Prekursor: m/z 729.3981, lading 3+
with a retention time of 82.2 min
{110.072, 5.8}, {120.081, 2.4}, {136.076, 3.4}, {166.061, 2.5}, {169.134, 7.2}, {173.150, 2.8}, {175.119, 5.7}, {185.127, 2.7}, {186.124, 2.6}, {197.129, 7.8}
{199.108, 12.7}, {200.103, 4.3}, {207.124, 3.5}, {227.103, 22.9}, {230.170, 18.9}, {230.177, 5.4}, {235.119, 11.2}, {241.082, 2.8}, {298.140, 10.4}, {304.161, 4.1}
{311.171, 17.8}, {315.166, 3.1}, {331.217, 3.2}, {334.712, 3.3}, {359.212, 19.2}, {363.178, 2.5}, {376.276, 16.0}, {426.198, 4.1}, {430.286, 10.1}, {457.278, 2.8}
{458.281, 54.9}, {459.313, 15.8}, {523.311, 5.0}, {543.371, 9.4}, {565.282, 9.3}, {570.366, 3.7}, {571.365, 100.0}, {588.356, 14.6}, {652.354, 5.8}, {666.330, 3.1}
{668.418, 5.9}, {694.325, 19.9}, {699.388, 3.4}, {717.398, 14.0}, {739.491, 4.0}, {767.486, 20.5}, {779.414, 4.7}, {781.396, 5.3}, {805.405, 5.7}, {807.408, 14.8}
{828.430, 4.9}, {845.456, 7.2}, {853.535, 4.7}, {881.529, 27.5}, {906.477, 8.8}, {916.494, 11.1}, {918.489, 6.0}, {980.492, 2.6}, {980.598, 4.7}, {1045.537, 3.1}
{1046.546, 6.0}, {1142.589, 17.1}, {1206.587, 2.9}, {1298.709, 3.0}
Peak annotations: y1 at 376.276; y2 at 523.311; y3 at 652.354; y4 at 781.396; y6 at 980.492; y8 at 1206.587; b1 at 359.212; b2 at 458.281; b3 at 571.365; b4 at 668.418; b5 at 767.486; b6 at 881.529; b7 at 980.598; y2-CH4SO at 459.313; y3-CH4SO at 588.356; y4-CH4SO at 717.398; y5-CH4SO at 845.456; y6-CH4SO at 916.494; y7-CH4SO at 1045.537; y8-CH4SO at 1142.589; a1 at 331.217; a2 at 430.286; a3 at 543.371; a5 at 739.491; a6 at 853.535; internal PV-CO at 169.134; internal PV at 197.129; internal PE-CO at 199.108; internal AQ at 200.103; internal PE at 227.103; internal PEA at 298.140; internal PVN at 311.171; internal PEAQ at 426.198; whole tag at 230.170
Candidate sequences: {"(tmt)-EVIPVNVPEAQEEM(ox)K(tmt)": "99%"}
Mods: a TMT 6/10/11-plex tag on the N-terminus, oxidation on M14 and a TMT 6/10/11-plex tag on K15
Precursor error: +0.8 ppm
Bonds covered: 12 of 14
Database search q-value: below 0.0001
From protein: Bifunctional glutamate/proline--tRNA ligase (EPRS1, P07814)
Species: Homo sapiens
Order taken from the database: P8-E9, A10-Q11

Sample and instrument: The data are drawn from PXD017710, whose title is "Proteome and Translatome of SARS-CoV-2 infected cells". The sample was prepared from Homo sapiens. Experimental condition: run type: fraction series; material: cells; fraction: 2. Protease used: trypsin. MS instrument: Q Exactive HF | fragmentation: HCD.